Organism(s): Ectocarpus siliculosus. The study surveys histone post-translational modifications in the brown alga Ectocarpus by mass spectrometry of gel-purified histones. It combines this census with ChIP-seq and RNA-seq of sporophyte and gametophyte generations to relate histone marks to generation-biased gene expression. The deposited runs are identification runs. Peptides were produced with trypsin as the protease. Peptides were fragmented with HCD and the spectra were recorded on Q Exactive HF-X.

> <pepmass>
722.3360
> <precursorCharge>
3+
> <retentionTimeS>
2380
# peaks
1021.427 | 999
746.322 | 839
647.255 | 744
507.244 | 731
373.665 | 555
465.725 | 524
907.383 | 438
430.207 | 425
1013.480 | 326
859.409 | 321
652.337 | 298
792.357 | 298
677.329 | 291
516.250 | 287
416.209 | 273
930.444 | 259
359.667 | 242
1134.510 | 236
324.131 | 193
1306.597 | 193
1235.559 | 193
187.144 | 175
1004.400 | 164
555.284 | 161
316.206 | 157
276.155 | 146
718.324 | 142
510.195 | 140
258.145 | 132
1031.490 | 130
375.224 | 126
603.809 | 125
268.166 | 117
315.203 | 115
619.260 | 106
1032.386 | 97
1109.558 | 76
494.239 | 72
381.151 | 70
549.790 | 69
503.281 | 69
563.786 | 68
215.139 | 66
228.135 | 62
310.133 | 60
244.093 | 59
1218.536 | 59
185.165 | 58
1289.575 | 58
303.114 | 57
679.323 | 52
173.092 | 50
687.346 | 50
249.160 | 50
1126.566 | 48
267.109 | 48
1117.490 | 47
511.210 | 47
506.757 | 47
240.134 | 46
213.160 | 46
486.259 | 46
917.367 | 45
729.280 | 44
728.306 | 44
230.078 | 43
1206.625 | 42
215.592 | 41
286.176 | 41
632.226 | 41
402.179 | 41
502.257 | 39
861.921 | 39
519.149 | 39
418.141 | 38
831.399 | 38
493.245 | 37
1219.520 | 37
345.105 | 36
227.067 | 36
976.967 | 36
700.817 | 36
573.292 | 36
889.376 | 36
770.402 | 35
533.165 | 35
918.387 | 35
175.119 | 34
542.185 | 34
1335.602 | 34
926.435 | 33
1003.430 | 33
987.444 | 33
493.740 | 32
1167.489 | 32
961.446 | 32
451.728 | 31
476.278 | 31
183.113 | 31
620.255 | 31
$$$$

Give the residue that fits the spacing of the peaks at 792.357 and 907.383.
The distance between the peaks is 115.026, which fits the residue mass of aspartate (D), 115.027.

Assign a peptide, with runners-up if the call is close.
DQHEHVIATLNDDC(pam)QVEK
Estimated confidence: good
Alternative assignments: none close

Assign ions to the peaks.
173.092: int AT, 185.165: int VI-CO, 187.144: int TL-CO, 213.160: int VI, 215.139: int TL, 227.067: b2-NH3, 228.135: int LN, 230.078: int ND, 244.093: b2, 258.145: y2-H2O, 267.109: int HE, 268.166: int IAT-H2O, 276.155: y2, 286.176: int IAT, 303.114: int C(pam)Q, 324.131: b5^2, 345.105: int NDD, 373.665: b6^2, 375.224: y3, 381.151: b3, 402.179: int C(pam)QV, 418.141: int DC(pam)Q, 430.207: b7^2, 465.725: b8^2, 486.259: y4-NH3, 503.281: y4, 507.244: b9-H2O^2, 510.195: b4, 516.250: b9^2, 519.149: int NDDC(pam), 533.165: int DDC(pam)Q, 563.786: b10-H2O^2, 619.260: a5, 647.255: b5, 677.329: y5, 718.324: a6, 728.306: b6-H2O, 746.322: b6, 792.357: y6, 859.409: b7, 889.376: y7-H2O, 907.383: y7, 930.444: b8, 1004.400: y8-NH3, 1013.480: b9-H2O, 1021.427: y8, 1031.490: b9, 1117.490: y9-NH3, 1126.566: b10-H2O, 1134.510: y9, 1218.536: y10-NH3, 1235.559: y10, 1289.575: y11-NH3, 1306.597: y11

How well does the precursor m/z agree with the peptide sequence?
The theoretical m/z is 722.3358, which gives an error of +0.3 ppm.

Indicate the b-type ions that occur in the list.
b2, b3, b4, b5, b6, b7, b8 and b9.

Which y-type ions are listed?
y2, y3, y4, y5, y6, y7, y8, y9, y10 and y11.